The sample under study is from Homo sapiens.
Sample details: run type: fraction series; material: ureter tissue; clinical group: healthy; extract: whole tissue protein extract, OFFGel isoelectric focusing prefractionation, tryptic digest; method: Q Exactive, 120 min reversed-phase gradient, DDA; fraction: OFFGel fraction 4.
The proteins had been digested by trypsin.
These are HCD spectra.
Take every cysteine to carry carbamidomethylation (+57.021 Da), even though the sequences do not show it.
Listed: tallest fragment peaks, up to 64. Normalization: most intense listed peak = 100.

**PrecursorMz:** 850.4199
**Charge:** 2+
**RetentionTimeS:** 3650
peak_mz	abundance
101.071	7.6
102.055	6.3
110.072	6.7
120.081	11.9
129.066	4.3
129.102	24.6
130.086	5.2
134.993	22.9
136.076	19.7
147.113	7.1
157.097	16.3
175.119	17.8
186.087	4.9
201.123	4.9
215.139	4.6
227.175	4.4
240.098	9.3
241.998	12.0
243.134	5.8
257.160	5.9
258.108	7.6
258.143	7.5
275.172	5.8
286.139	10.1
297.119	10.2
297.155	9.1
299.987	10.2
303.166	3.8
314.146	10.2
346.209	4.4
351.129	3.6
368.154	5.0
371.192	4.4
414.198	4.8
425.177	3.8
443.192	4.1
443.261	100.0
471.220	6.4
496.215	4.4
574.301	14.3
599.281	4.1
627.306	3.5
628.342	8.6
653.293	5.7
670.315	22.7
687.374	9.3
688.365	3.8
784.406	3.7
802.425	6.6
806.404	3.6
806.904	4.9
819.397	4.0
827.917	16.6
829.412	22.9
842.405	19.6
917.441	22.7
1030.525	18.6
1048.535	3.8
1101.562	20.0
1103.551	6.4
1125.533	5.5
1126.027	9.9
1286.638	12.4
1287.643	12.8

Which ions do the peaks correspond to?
{"443.26": "y4", "129.10": "a1", "670.32": "b6", "917.44": "y8", "1101.56": "y10", "1030.53": "y9", "157.10": "b1", "574.30": "y5", "1287.64": "y12 isotope", "1286.64": "y12", "314.15": "QGQ internal", "286.14": "b2", "240.10": "EQ-H2O internal", "297.16": "PAQ internal", "258.11": "EQ internal", "101.07": "Q immonium", "258.14": "a2", "147.11": "y1", "471.22": "b4", "102.06": "E immonium", "257.16": "y2-H2O", "275.17": "y2", "653.29": "b6-NH3", "130.09": "y1-NH3", "186.09": "QG internal", "414.20": "b3", "346.21": "y3", "599.28": "b5", "443.19": "EQGQ internal", "784.41": "y7-H2O"}

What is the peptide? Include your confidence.
(+43.01)-LEQGQAIDDLMPAQK
Certainty: near certain

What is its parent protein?
Creatine kinase B-type (CKB, P12277), residues 367 to 381.

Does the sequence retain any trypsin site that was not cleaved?
No site was missed.

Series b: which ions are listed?
b1, b2, b3, b4, b5 and b6.